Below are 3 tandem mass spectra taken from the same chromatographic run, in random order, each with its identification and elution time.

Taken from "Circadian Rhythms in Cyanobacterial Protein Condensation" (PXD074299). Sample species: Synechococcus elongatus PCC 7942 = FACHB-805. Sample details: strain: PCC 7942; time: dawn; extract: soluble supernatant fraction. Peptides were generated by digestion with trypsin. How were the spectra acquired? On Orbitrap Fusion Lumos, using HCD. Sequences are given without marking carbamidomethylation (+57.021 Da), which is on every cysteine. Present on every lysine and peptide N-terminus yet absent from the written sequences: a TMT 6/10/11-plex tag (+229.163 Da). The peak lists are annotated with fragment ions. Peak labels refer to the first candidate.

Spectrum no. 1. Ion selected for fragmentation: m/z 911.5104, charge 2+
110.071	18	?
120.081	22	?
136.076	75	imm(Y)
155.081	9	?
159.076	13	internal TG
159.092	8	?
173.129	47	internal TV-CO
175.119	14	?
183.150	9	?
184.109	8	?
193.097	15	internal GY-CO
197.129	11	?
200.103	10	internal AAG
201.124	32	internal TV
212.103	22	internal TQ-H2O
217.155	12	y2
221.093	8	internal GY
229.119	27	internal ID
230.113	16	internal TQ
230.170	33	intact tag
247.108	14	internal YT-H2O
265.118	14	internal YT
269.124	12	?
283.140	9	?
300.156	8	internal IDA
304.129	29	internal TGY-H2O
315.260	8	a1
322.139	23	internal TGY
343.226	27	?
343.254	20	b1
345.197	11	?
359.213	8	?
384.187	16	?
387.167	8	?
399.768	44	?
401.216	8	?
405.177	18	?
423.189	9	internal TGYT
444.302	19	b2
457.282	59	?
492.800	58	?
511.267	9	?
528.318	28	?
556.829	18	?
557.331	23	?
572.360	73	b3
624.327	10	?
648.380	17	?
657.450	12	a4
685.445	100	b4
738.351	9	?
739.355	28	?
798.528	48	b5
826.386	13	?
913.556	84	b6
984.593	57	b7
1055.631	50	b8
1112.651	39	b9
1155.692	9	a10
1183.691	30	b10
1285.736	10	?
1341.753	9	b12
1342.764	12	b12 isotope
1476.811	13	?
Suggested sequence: ITQIIDAAGATGYTVV
Estimated confidence: high
RT: 91.3 min

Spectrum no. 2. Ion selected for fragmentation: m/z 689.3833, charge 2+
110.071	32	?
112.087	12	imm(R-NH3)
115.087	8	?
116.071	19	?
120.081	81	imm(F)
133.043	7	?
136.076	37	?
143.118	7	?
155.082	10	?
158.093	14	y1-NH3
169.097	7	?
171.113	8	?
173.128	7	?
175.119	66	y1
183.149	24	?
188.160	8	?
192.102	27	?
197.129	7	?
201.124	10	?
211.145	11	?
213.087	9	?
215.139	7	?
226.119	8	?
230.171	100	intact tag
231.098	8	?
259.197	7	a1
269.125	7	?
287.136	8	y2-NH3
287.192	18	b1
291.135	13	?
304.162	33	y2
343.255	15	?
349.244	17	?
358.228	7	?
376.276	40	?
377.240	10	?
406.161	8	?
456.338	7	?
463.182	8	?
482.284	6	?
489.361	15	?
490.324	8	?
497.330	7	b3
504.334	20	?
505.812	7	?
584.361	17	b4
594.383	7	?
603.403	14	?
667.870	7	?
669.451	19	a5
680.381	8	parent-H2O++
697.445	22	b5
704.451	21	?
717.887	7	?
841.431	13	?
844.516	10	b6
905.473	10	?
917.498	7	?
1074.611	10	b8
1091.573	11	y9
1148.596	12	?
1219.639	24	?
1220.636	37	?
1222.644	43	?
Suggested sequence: GPLSLFTEER
Estimated confidence: high
RT: 83.6 min

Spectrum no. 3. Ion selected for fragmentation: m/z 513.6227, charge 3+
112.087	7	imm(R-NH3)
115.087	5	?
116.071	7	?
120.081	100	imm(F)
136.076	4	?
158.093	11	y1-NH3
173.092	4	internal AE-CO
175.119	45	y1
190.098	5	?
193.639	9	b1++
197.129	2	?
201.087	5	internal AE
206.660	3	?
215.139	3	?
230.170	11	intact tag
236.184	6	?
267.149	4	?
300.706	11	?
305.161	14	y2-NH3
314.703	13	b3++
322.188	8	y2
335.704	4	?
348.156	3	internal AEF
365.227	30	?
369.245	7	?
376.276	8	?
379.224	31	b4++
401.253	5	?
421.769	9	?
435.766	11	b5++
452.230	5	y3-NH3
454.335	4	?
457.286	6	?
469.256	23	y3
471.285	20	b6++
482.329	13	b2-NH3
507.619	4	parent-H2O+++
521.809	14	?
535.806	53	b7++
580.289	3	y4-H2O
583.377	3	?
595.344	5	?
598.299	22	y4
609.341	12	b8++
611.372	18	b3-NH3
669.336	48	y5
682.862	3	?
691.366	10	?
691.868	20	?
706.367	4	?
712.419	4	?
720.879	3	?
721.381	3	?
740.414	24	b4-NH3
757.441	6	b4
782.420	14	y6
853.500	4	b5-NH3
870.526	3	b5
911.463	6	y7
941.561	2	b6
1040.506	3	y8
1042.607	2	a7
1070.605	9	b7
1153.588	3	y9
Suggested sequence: RLEEIAEFFR
Estimated confidence: high
RT: 83.5 min